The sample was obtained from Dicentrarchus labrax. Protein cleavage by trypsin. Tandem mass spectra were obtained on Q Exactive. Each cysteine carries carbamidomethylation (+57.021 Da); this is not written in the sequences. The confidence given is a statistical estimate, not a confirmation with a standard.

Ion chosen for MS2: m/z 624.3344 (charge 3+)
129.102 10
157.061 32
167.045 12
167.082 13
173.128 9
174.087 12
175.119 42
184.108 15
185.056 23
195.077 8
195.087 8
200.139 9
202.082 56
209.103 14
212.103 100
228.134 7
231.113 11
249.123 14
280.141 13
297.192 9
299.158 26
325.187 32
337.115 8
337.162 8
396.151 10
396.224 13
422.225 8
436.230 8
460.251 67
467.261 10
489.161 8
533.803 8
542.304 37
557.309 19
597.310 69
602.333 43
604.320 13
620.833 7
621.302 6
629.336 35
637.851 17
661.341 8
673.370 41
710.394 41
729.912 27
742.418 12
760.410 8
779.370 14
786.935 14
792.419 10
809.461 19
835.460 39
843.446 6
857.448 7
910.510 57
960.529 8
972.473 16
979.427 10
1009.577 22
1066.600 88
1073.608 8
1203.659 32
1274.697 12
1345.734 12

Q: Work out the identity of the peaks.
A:
175.119 y1
460.251 y4
299.158 y5^2
710.394 y6
809.461 y7
910.510 y8
1009.577 y9
1066.600 y10
533.803 y10^2
1203.659 y11
602.333 y11^2
1345.734 y13
673.370 y13^2
729.912 y14^2
786.935 y15^2
835.460 y16^2
557.309 y16^3
202.082 b2
637.851 b13^2
185.056 b2-NH3
396.151 b4-NH3
629.336 b13-NH3^2
174.087 a2
184.108 internal-NP-CO
195.087 internal-HG
200.139 internal-NI-CO
209.103 internal-AH
212.103 internal-NP
228.134 internal-NI
280.141 internal-AAH
325.187 internal-PNI
337.162 internal-AAHG
396.224 internal-PNIA
467.261 internal-PNIAA
604.320 internal-PNIAAH

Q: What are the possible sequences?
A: SNPNIAAHGVTVLHGLDR
How sure: 0.99
Alternatives: none found